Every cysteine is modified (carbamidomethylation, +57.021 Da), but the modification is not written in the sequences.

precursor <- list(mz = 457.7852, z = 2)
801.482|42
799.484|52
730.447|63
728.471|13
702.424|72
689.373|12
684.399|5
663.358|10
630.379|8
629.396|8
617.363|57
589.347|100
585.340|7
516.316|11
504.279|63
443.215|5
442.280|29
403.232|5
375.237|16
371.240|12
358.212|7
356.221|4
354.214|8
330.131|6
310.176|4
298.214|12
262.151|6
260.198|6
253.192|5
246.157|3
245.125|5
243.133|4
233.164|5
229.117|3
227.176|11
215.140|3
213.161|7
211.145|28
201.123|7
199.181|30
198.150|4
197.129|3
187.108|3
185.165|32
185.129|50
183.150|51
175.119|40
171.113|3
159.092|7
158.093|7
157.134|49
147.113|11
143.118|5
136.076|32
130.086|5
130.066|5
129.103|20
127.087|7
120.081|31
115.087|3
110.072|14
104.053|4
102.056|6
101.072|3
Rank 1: LALIELSR
How sure: 99%
Calculated mass: 913.5597 Da
Intensity explained: 37%
Bond coverage: 7 of 7
Residues the ladder does not order: none
Peak identities:
801.482|42 [y7]
799.484|52 [?]
730.447|63 [y6]
728.471|13 [?]
702.424|72 [?]
689.373|12 [?]
684.399|5 [?]
663.358|10 [?]
630.379|8 [?]
629.396|8 [?]
617.363|57 [y5]
589.347|100 [?]
585.340|7 [?]
516.316|11 [?]
504.279|63 [y4]
443.215|5 [?]
442.280|29 [?]
403.232|5 [?]
375.237|16 [y3]
371.240|12 [?]
358.212|7 [y3-NH3]
356.221|4 [int(LIE)]
354.214|8 [?]
330.131|6 [?]
310.176|4 [?]
298.214|12 [b3]
262.151|6 [y2]
260.198|6 [?]
253.192|5 [?]
246.157|3 [?]
245.125|5 [y2-NH3]
243.133|4 [?]
233.164|5 [?]
229.117|3 [?]
227.176|11 [?]
215.140|3 [?]
213.161|7 [?]
211.145|28 [?]
201.123|7 [?]
199.181|30 [?]
198.150|4 [?]
197.129|3 [?]
187.108|3 [?]
185.165|32 [?]
185.129|50 [b2]
183.150|51 [?]
175.119|40 [y1]
171.113|3 [?]
159.092|7 [?]
158.093|7 [y1-NH3]
157.134|49 [a2]
147.113|11 [?]
143.118|5 [?]
136.076|32 [?]
130.086|5 [?]
130.066|5 [?]
129.103|20 [?]
127.087|7 [?]
120.081|31 [?]
115.087|3 [?]
110.072|14 [?]
104.053|4 [?]
102.056|6 [imm(E)]
101.072|3 [?]

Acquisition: The biological material was derived from Trypanosoma brucei. The study asks which proteins lie close to the flagellar tip protein CARP3, which is needed for social motility and tsetse fly salivary gland colonization in Trypanosoma brucei. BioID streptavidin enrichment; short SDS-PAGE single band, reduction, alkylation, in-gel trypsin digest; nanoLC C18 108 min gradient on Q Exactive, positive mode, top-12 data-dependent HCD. Sample conditions: material: cells; time: bloodstream form. Digestion of the proteins employed trypsin. Mass spectrometer used: Q Exactive. Peaks come from MaxQuant's processed lists, in which most multiply charged fragments are given as 1+.